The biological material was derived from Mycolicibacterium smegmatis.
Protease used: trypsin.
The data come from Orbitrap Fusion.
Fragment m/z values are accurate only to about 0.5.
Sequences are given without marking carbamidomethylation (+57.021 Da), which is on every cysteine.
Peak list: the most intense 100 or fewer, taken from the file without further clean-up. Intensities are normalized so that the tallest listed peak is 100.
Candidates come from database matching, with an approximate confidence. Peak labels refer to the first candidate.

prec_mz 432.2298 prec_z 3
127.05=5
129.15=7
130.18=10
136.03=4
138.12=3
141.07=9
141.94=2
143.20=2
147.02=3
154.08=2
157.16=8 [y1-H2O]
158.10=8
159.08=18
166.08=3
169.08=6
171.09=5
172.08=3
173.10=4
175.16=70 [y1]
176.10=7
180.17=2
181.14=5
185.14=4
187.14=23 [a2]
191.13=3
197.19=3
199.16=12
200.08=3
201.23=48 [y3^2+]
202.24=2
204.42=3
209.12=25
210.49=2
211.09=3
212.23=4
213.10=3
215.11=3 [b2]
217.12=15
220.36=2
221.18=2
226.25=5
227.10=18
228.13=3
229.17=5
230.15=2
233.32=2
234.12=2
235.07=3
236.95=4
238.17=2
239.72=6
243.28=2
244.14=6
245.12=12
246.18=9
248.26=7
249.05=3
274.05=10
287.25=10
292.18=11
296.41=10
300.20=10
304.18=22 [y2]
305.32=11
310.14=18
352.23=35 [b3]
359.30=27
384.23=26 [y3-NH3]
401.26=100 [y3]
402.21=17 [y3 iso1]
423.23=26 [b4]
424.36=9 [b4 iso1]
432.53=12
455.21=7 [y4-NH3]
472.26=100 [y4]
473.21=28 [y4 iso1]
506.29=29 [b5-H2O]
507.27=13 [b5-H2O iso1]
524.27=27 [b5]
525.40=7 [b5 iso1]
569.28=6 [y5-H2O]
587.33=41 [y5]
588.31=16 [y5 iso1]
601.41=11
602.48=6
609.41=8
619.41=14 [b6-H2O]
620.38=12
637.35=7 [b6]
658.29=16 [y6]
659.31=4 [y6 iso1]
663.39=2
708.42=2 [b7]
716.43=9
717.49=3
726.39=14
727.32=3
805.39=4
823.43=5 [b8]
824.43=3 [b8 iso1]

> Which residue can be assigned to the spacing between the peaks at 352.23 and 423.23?
It works out to 71.00, which fits alanine (A) (residue mass 71.04).

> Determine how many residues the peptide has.
It has 12 residues.

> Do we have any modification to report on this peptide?
None to report.

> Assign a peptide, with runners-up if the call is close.
TLHATLADAPER, high

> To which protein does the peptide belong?
Multifunctional enzyme siroheme synthase Cysg (cysG, I7G8X9), residues 369 to 380.

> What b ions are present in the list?
b2, b3, b4, b5, b6, b7 and b8.

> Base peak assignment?
The peak at m/z 472.26 is assigned to y4, which represents the last 4 residues (APER), charge 1+.

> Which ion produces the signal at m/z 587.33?
The peak at m/z 587.33 is assigned to y5, which represents the last 5 residues (DAPER), charge 1+.